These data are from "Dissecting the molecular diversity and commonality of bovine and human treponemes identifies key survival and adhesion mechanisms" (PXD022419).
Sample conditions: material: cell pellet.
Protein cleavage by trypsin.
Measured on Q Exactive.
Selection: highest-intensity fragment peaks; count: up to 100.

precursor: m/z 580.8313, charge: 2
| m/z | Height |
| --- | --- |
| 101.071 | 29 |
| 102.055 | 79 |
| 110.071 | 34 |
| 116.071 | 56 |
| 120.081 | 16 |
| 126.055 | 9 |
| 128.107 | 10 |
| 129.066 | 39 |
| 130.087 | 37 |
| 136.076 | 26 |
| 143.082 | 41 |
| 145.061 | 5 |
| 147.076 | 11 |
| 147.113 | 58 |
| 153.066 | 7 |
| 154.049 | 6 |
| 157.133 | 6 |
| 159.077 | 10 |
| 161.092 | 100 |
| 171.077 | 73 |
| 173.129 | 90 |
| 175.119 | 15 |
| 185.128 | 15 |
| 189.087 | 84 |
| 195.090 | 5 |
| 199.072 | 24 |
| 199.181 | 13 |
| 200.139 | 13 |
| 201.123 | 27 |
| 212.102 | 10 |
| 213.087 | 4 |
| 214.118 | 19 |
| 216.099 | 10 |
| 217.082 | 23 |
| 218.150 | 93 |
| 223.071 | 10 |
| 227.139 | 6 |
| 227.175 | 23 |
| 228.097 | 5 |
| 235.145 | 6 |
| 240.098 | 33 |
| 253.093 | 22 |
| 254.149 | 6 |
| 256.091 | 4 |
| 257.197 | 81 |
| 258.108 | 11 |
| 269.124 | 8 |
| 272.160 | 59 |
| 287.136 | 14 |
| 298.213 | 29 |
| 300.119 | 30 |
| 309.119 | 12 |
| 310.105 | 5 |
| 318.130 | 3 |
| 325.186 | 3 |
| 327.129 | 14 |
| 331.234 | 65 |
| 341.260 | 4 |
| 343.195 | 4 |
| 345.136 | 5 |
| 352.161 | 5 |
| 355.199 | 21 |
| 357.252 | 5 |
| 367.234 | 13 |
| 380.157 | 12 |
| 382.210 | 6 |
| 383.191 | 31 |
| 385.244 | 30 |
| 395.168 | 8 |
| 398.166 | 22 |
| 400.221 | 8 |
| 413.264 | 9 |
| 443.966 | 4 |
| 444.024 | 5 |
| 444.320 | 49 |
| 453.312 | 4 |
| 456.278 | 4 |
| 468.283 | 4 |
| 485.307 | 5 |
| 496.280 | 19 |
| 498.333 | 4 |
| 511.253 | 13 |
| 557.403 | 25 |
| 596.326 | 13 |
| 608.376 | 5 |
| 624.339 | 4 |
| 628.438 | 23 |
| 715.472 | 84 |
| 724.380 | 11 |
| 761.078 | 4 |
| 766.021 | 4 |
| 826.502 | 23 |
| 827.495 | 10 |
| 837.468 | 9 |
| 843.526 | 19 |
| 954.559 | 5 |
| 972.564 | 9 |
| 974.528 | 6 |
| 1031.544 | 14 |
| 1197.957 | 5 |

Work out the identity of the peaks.
y1	147.113
y2	218.150
y3	331.234
y4	444.320
y5	557.403
y6	628.438
y7	715.472
y8	843.526
b2	189.087
b3	318.130
y1-NH3	130.087
y2-H2O	200.139
y2-NH3	201.123
y8-NH3	826.502
y8-H2O^2	413.264
y9-H2O	954.559
b2-H2O	171.077
b3-H2O	300.119
a2	161.092
int SAL-H2O	254.149
int QSA-H2O	269.124
int SAL	272.160
int QSA	287.136
int ALL	298.213
int SALL	385.244
int QSAL	400.221
imm. Q	101.071
imm. E	102.055

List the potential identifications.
{"TSEQSALLLAK": "99%"}
Looks chimeric with: SIVNMYGHLQGHVQR (3+), giving y1 175.119, y5 596.326, y7 837.468, y8 974.528, y9 1031.544